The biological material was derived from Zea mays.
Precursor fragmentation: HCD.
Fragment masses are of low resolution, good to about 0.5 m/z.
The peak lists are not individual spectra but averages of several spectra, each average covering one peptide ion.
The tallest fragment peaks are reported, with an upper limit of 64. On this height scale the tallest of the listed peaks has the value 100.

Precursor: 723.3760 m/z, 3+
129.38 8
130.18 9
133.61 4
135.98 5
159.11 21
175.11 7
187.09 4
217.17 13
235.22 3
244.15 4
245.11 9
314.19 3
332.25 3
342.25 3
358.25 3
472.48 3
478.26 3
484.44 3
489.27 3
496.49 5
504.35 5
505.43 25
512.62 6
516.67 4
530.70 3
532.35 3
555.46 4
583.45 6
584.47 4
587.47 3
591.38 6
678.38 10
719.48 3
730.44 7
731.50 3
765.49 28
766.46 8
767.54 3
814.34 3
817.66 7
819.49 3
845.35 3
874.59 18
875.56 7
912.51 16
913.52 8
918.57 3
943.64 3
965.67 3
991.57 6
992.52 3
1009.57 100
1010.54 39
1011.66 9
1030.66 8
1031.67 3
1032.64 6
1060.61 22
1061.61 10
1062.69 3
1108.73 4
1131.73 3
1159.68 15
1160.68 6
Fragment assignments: 175.11 y1 +R; 504.35 y4 +VTE; 591.38 y5 +S; 678.38 y6 +S; 765.49 y7 +S; 912.51 y8 +F; 1009.57 y9 +P; 505.43 y9(2+); 1108.73 y10 +V; 484.44 b6; 583.45 b7 +V; 730.44 b8 +F; 817.66 b9 +S; 874.59 b10 +G; 1060.61 b11 +W; 1159.68 b12 +V; 991.57 y9-18; 159.11 W immonium; 731.50 b8 isotope; 766.46 y7 isotope; 875.56 b10 isotope; 913.52 y8 isotope; 1010.54 y9 isotope; 1061.61 b11 isotope; 1160.68 b12 isotope
Likeliest peptide: KLGGGAVFSGWVPFSSSVTER (almost certain)
Modifications: none | Explained intensity: 69% | Bond coverage: 13 of 20